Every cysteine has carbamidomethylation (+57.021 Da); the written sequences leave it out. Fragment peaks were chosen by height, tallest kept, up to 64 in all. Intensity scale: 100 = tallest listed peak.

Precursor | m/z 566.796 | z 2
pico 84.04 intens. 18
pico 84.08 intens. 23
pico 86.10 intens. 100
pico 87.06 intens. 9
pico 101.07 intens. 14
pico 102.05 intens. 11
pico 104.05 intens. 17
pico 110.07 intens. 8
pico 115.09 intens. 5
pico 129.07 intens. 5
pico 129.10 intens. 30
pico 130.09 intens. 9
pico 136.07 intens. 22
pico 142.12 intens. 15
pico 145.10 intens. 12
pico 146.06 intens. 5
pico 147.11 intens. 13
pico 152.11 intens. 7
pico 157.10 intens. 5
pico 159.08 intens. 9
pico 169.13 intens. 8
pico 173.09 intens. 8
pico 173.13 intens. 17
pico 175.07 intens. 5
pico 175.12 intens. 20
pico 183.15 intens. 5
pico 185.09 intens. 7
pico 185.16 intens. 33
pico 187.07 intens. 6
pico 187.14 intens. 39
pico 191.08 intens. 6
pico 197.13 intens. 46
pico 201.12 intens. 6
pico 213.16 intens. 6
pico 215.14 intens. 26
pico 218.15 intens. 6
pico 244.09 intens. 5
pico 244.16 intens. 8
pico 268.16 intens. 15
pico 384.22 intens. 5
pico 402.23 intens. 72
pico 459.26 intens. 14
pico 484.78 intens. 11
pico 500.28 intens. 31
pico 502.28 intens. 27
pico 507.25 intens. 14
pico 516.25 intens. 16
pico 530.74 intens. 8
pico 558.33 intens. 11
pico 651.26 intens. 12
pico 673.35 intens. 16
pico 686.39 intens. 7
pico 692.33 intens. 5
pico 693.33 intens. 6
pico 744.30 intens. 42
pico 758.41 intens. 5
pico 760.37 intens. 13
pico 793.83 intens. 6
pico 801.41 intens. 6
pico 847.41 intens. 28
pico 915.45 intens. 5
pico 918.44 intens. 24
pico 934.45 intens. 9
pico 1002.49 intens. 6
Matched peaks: Imm-K-NH3 at 84.08, Imm-L/I at 86.10, y1-H2O at 129.10, y1-NH3 at 130.09, int TA-CO at 145.10, y1 at 147.11, int GV at 157.10, int AS at 159.08, int TA at 173.09, int SS at 175.07, int PS at 185.09, a2 at 187.14, b2-H2O at 197.13, y2-NH3 at 201.12, b2 at 215.14, y2 at 218.15, b3-H2O at 268.16, y4-H2O at 384.22, y4 at 402.23, y7 at 673.35, y8 at 760.37, y9 at 847.41, y10 at 918.44
Putative peptide: LTASSGVDPSAK
Confidence: 0.99
Modifications: none | Formula: C47H81N13O19 | Intensity explained: 51% | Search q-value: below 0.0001 | Source protein: Dual E2 ubiquitin-conjugating enzyme/E3 ubiquitin-protein ligase BIRC6 (BIRC6, A0A671VE82) | Position in protein: 4040-4051 | Protein's organism: Sparus aurata | Observed mass: 1131.577 Da | Stretches of unproven order: L1-T2, G6-D8, P9-S10
Likely co-fragmented peptide: MSNDQVANVR [z=2] - y1 at 175.12, y4 at 459.26, y5 at 558.33, y6 at 686.39, y7 at 801.41, y8 at 915.45, y9 at 1002.49

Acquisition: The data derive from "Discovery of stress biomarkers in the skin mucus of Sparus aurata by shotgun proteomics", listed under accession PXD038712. Species: Sparus aurata. Sample conditions: material: skin mucus; treatment: hypoxia. The protein sample was treated with trypsin for digestion. The experiment used Q Exactive as its mass spectrometer.